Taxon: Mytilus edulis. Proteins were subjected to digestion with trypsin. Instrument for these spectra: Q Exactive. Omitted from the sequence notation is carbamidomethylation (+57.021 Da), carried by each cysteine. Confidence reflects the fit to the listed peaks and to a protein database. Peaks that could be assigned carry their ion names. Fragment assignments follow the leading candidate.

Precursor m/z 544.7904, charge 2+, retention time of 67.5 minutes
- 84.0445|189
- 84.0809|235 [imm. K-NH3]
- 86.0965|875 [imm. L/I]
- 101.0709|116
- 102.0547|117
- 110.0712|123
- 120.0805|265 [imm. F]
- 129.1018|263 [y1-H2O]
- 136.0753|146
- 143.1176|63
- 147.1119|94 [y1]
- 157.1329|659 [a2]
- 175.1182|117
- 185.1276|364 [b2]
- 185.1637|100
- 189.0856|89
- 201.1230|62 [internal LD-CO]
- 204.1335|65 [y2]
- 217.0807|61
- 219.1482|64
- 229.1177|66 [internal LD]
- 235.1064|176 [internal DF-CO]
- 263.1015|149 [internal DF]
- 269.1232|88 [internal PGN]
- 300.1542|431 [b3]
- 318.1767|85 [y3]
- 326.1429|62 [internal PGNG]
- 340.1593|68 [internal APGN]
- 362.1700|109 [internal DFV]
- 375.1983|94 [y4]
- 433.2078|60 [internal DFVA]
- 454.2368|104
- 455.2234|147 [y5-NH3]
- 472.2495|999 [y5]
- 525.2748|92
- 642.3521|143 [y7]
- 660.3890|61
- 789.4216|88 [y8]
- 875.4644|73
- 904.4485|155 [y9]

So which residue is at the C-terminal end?
Residue: lysine (K).

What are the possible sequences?
1. ALDFVAPGNGK (secure)

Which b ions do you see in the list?
b2 and b3.